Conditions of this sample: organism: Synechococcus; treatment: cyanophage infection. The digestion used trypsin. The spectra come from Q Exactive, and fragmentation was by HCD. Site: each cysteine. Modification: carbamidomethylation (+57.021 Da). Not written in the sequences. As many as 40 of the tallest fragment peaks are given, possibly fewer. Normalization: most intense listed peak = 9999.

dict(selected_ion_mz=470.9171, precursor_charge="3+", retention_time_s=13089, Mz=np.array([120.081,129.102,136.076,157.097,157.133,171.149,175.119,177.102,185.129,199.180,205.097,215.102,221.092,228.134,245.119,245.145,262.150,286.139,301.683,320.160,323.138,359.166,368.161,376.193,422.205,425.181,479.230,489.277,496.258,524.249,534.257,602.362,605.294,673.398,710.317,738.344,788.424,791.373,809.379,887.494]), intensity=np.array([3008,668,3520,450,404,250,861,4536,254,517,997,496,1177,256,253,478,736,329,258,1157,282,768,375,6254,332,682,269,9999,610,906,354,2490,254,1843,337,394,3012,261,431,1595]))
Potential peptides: {"GFYGVVDALINSR": "99%"}
Modified residues: none
Theoretical neutral mass: 1409.7303 Da
Matched intensity: 95%
Residues the ladder does not order: G1-F2
Peak identities:
* 120.08 = immonium F
* 129.10 = internal GV-CO
* 136.08 = immonium Y
* 157.10 = internal GV
* 157.13 = internal AL-CO
* 175.12 = y1
* 177.10 = a2
* 185.13 = internal AL
* 205.10 = b2
* 215.10 = internal VD
* 221.09 = internal YG
* 228.13 = internal IN
* 245.15 = y4(2+)
* 262.15 = y2
* 286.14 = internal VDA
* 301.68 = y5(2+)
* 320.16 = internal YGV
* 359.17 = y3-NH3
* 368.16 = b3
* 376.19 = y3
* 425.18 = b4
* 489.28 = y4
* 496.26 = a5
* 524.25 = b5
* 602.36 = y5
* 673.40 = y6
* 738.34 = b7
* 788.42 = y7
* 791.37 = b8-H2O
* 809.38 = b8
* 887.49 = y8